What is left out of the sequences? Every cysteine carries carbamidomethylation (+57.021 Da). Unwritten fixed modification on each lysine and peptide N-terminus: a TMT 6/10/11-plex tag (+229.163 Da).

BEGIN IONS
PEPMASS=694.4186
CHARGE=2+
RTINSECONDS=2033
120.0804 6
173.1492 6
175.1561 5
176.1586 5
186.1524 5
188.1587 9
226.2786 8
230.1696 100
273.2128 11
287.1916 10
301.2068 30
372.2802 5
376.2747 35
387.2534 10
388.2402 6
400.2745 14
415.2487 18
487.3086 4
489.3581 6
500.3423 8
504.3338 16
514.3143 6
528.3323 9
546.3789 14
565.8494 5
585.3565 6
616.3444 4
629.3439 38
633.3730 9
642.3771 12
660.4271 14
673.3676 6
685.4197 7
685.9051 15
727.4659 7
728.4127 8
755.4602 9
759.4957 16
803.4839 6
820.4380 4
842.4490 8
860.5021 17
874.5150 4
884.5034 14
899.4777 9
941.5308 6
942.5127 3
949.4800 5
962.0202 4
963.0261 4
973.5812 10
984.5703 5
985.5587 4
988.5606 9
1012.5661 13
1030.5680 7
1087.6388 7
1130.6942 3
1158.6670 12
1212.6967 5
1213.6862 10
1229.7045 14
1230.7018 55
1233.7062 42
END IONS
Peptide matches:
- GQLGGIEGAK (firm)
Mods: only the fixed ones
Error: -0.7 ppm
Matched intensity: 45%
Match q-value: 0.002
Protein: E3 ubiquitin-protein ligase HERC2 (HERC2, O95714)
Residues: 3963-3972
Measured neutral mass: 1386.823 Da
Assigned peaks:
m/z 230.1696: intact tag
m/z 376.2747: y1
m/z 415.2487: b2
m/z 860.5021: y7
m/z 504.3338: y3
m/z 685.9051: parent-NH3^2
m/z 884.5034: b7
m/z 1012.5661: b9
m/z 642.3771: b5
m/z 287.1916: b1
m/z 387.2534: a2
m/z 973.5812: y8
m/z 633.3730: y4
m/z 528.3323: b3
m/z 755.4602: b6
m/z 500.3423: a3
m/z 727.4659: a6
m/z 685.4197: parent-H2O^2
m/z 803.4839: y6
m/z 585.3565: b4
m/z 941.5308: b8
m/z 984.5703: a9
m/z 616.3444: y4-NH3
m/z 487.3086: y3-NH3

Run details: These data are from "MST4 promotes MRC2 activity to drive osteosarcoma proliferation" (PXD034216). Material from Homo sapiens was analysed. Sample conditions: strain: SaOS-2; material: osteosarcoma cells; tmt mix: MST4 overexpression and empty vector control, three replicates each. Proteins were subjected to digestion with trypsin. Data were collected with HCD fragmentation on Orbitrap Fusion.